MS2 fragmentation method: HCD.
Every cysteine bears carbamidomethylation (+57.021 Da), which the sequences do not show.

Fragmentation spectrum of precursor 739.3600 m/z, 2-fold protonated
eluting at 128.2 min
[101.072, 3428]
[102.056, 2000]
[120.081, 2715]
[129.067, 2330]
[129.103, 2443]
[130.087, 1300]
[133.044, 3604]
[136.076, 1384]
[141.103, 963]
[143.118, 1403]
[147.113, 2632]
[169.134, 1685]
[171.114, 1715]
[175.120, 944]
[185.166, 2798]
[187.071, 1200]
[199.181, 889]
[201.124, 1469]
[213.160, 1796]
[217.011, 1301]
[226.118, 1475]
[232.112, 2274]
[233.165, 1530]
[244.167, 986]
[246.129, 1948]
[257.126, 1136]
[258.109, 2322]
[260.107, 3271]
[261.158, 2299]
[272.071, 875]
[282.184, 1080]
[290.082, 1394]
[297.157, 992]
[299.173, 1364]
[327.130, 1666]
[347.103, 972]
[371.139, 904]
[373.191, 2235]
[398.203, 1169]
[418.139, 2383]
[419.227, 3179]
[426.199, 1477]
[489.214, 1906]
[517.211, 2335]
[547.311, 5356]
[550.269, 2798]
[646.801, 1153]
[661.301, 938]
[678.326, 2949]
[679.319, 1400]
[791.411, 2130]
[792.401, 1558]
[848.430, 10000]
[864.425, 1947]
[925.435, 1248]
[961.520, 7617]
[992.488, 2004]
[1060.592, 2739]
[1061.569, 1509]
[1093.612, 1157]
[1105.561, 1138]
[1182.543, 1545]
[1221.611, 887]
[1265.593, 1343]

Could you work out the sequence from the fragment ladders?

Taking the precursor at m/z 739.3600 with its charge of 2+, we get a neutral mass of 1476.705 Da.

y fragments, read from the C-terminus, starting with one water and one proton (19.018):
y1 147.113: +128.095 = K
y2 261.158: +114.045 = N
y4 419.227: +158.069 = perhaps A + S, or G + T (order unknown)
y5 550.269: +131.042 = M
y6 678.326: +128.057 = Q
y7 791.411: +113.085 = L/I
y8 848.430: +57.019 = G
y9 961.520: +113.090 = L/I
y10 1060.592: +99.072 = V
Between the last y ion and the whole peptide (MH+): 417.12 = a stretch of undetermined residues

For the b series, read from the N-terminus and start from a proton (1.007):
b? 129.067: +128.060 = perhaps Q, or A + G (order unknown)
b? 258.109: +129.042 = perhaps E
b? 418.139: +160.030 = C(+57.02)
b? 517.211: +99.072 = V

That gives [gap 128.060][gap 129.042]CVLGLQM[gap 158.069]NK; these steps do not settle the rest. L = Leu or Ile.

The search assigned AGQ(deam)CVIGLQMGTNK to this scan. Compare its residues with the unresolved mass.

128.060 Da is AG, whose residues add up to 128.059.
129.042 Da is Q(deam), whose residues add up to 129.043.
158.069 Da is GT, whose residues add up to 158.069.
Calculated mass 1476.706 Da; observed 1476.705 Da.

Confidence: 0.99
Annotated peaks: a2 101.072; b2 129.067; y1-H2O 129.103; y1-NH3 130.087; immonium C(cam) 133.044; y1 147.113; b3 258.109; y2 261.158; internal GLQ 299.173; internal GQ(deam)C 347.103; internal CVI 373.191; b4 418.139; y4 419.227; a5 489.214; b5 517.211; y5 550.269; y6-NH3 661.301; y6 678.326; y7 791.411; y8 848.430; y9 961.520; y10 1060.592